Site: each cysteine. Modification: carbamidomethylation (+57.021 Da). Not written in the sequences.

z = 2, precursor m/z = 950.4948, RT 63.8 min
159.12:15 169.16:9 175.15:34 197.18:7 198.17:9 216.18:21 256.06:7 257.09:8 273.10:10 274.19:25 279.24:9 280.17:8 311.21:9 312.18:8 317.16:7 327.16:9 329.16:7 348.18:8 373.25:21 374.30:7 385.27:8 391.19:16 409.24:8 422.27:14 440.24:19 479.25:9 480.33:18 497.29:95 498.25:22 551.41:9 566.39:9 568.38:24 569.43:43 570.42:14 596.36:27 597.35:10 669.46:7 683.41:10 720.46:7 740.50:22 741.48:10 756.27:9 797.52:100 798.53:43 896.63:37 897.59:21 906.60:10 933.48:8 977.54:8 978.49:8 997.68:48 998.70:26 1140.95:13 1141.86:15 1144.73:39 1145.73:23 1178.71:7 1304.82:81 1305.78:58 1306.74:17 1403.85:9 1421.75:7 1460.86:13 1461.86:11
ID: [Gln->pyro-Glu]-QISQGVCFTVGGNPVVVR
Estimated probability: 99%
Modifications: cyclisation to pyroglutamate on the N-terminus | Bond coverage: 14 of 17 | Protein match: 3-methylcrotonyl-CoA carboxylase, putative (Tb08.10K10.840, Q57YQ4) | Observed mass: 1898.975 Da
Fragment annotation:
y1	175.15
a2	197.18
y2-17	257.09
y2	274.19
b3	312.18
y3	373.25
y3 M+1	374.30
b4-18	422.27
b4	440.24
b5-18	479.25
b5-17	480.33
b5	497.29
b5 M+1	498.25
y5-18	551.41
a6	568.38
y5	569.43
y5 M+1	570.42
b6	596.36
b6 M+1	597.35
y6	683.41
y7	740.50
y7 M+1	741.48
b7	756.27
y8	797.52
y8 M+1	798.53
y9	896.63
y9 M+1	897.59
y10	997.68
y10 M+1	998.70
y11	1144.73
y11 M+1	1145.73
y12	1304.82
y12 M+1	1305.78
y13	1403.85
y14	1460.86
y14 M+1	1461.86

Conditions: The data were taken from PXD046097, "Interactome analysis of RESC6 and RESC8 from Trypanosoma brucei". Derived from Trypanosoma brucei. The sample: strain: procyclic form 29-13; material: mitochondrial extract; extract: streptavidin pulldown of biotinylated proteins; genotype: RESC6-TurboID, RESC14 RNAi. Digested with trypsin. Recorded with HCD fragmentation (instrument: Orbitrap Fusion Lumos). Fragment masses are of low resolution, good to about 0.5 m/z.